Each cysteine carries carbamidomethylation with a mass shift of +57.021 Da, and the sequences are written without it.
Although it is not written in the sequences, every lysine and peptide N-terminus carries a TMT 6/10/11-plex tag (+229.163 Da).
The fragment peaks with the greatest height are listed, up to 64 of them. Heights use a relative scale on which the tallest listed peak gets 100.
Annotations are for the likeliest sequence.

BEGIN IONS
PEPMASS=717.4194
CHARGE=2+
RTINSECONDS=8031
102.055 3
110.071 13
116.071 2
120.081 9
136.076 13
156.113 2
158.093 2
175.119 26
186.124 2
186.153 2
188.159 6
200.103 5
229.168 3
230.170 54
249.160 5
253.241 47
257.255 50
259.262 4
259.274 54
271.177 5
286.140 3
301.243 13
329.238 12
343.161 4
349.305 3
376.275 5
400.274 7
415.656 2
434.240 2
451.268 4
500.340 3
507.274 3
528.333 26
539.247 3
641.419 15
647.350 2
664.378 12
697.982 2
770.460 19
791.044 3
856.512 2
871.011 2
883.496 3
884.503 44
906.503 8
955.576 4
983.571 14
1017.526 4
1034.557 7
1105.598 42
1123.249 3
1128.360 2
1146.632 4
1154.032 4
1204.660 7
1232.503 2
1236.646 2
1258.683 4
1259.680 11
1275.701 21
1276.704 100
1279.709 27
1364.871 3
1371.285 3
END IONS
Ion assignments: y1 = 175.119, y3 = 451.268, y5 = 664.378, y7 = 906.503, y8 = 1034.557, y9 = 1105.598, b1 = 329.238, b2 = 400.274, b3 = 528.333, b4 = 641.419, b5 = 770.460, b6 = 884.503, b7 = 983.571, b8 = 1146.632, y1-NH3 = 158.093, y2-NH3 = 271.177, y3-NH3 = 434.240, y5-NH3 = 647.350, y8-NH3 = 1017.526, a1 = 301.243, a3 = 500.340, a6 = 856.512, a7 = 955.576, int. ENV = 343.161, Imm-E = 102.055, Imm-Y = 136.076, cleaved tag = 230.170
Candidate: VAQLENVYLR
Confidence: 99%
Mods: only the fixed ones
Molecular formula: C62[13C]4H109N16[15N]O18
Calculated monoisotopic mass: 1432.8241 Da
Neutral mass: 1432.824 Da

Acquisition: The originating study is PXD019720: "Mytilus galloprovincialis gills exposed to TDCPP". The sample was sourced from Mytilus galloprovincialis. Recorded for this sample: run type: fraction series; material: gills; mixed conditions: control, solvent control (acetone) and TDCPP 10 µg/L at 7 and 28 days; extract: high pH reversed-phase peptide fraction; fraction: fraction 4. Digestion protease: trypsin. MS instrument: LTQ Orbitrap Elite.